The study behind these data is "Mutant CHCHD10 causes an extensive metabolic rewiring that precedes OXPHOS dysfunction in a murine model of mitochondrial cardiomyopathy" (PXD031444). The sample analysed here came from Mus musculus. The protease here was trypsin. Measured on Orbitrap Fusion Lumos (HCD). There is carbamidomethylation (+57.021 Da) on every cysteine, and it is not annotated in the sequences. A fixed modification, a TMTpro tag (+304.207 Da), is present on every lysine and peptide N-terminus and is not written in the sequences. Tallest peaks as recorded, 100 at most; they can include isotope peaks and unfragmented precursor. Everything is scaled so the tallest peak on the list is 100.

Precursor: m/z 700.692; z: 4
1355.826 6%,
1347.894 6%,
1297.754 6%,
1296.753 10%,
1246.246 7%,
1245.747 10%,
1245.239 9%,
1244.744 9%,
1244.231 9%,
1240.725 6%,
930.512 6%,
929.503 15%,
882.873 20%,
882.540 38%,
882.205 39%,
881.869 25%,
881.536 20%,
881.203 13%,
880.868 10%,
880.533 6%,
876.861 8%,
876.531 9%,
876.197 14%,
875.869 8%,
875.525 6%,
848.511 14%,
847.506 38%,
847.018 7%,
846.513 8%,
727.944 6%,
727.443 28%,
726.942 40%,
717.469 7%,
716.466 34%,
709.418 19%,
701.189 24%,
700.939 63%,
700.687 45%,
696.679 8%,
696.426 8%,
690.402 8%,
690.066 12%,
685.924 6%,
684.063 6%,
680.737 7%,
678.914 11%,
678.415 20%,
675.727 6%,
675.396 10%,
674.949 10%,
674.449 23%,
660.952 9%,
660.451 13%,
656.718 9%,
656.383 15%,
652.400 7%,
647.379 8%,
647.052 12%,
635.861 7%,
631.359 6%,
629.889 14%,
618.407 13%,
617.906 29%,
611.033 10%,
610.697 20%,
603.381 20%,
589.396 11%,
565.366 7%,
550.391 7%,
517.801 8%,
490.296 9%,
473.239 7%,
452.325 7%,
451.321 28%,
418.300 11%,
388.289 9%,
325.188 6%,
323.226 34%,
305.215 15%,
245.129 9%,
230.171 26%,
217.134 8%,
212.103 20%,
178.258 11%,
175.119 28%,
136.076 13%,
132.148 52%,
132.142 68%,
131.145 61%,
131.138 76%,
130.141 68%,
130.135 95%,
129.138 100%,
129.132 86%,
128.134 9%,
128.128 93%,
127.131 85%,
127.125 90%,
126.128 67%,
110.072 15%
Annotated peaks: {"451.321": "y(1)", "629.889": "y(5)++", "1355.826": "y(6)", "678.415": "y(6)++", "726.942": "y(7)++", "418.300": "b(1)", "589.396": "b(5)++", "617.906": "b(6)++", "1347.894": "b(7)", "674.449": "b(7)++", "136.076": "imm. Y", "305.215": "cleaved tag", "126.128": "reporter", "127.125": "reporter", "127.131": "reporter", "128.128": "reporter", "128.134": "reporter", "129.132": "reporter", "129.138": "reporter", "130.135": "reporter", "130.141": "reporter", "131.138": "reporter", "131.145": "reporter", "132.142": "reporter", "132.148": "reporter", "452.325": "y(1) iso1", "618.407": "b(6)++ iso1", "674.949": "b(7)++ iso1", "678.914": "y(6)++ iso1", "727.443": "y(7)++ iso1", "727.944": "y(7)++ iso2"}
Candidate: LKVLDGIPPPYDKK (very high)
Modified residues: only the fixed ones | Bond coverage: 7 of 13 | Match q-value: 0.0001 | Precursor neutral mass: 2798.739 Da